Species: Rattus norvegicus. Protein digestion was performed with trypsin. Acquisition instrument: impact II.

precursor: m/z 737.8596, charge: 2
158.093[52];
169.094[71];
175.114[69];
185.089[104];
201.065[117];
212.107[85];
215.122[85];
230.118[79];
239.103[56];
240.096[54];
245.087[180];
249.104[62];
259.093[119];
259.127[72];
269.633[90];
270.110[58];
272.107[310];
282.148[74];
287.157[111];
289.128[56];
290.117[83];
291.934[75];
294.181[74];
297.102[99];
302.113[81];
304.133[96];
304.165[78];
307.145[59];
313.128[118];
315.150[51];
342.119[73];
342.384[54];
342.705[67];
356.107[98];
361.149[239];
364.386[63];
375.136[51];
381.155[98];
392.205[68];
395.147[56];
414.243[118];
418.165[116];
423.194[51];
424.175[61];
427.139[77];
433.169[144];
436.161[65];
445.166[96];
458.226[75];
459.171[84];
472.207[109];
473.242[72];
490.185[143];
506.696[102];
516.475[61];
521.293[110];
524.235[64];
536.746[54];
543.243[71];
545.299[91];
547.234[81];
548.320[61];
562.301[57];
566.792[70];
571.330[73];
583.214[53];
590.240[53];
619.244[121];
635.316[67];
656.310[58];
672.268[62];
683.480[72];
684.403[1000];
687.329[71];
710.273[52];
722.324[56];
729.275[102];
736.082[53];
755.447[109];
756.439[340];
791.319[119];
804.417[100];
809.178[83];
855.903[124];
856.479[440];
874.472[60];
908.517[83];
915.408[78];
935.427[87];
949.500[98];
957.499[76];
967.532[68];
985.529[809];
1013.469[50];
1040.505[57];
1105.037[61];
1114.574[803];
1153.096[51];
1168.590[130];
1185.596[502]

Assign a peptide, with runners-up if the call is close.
{"GTMAEETAPAVLER": "firm, 99%"}

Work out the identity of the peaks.
m/z 158.09: y1-NH3
m/z 259.09: int. EE
m/z 272.11: b3-H2O
m/z 290.12: b3
m/z 304.13: int. TMA
m/z 304.17: y2
m/z 361.15: b4
m/z 619.24: b6
m/z 684.40: y6
m/z 755.45: y7
m/z 791.32: b8
m/z 856.48: y8
m/z 967.53: y9-H2O
m/z 985.53: y9
m/z 1114.57: y10
m/z 1168.59: y11-NH3
m/z 1185.60: y11

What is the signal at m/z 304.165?
At m/z 304.165: y2, corresponding to the last 2 residues (ER), charge 1+.

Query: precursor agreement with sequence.
The m/z calculates to 737.8639, so the error is -5.9 ppm.

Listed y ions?
y2, y6, y7, y8, y9, y10 and y11.